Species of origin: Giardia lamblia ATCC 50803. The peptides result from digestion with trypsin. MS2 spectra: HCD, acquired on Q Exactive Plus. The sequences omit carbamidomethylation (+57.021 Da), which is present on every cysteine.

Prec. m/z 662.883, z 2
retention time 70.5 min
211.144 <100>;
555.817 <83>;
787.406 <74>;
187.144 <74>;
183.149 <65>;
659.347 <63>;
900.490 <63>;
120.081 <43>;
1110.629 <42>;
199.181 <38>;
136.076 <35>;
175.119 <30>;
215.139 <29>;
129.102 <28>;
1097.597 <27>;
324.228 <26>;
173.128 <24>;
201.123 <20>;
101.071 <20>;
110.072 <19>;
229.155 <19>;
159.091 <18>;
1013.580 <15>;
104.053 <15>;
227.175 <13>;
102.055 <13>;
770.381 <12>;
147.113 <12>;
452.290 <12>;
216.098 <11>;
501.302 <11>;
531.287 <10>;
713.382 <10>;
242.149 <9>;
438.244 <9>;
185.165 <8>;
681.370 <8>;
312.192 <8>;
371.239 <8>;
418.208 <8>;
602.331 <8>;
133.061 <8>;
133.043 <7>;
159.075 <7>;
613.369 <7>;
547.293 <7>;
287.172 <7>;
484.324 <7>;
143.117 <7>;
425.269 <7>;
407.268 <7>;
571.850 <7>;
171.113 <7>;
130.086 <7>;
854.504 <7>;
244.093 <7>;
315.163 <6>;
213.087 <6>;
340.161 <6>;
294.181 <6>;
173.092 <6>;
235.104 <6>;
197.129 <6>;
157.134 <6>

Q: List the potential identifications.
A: TLPLIQGAINER
Confidence: very strong
Lower-ranked matches: -

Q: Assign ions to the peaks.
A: 175.119 [y(1)]; 418.208 [y(3)]; 531.287 [y(4)]; 602.331 [y(5)]; 659.347 [y(6)]; 787.406 [y(7)]; 900.490 [y(8)]; 1013.580 [y(9)]; 1110.629 [y(10)]; 555.817 [y(10)++]; 215.139 [b(2)]; 312.192 [b(3)]; 770.381 [y(7)-NH3]; 197.129 [b(2)-H2O]; 294.181 [b(3)-H2O]; 407.268 [b(4)-H2O]; 187.144 [a(2)]; 183.149 [internal LP-CO]; 199.181 [internal LI-CO]; 211.144 [internal LP]; 216.098 [internal NE-CO]; 227.175 [internal LI]; 242.149 [internal IQ]; 244.093 [internal NE]; 324.228 [internal LPL]; 452.290 [internal PLIQ]; 101.071 [imm(Q)]; 102.055 [imm(E)]

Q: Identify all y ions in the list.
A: y1, y3, y4, y5, y6, y7, y8, y9 and y10.

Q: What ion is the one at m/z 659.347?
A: That's y(6) at m/z 659.347, in other words the last 6 residues (GAINER), charge 1+.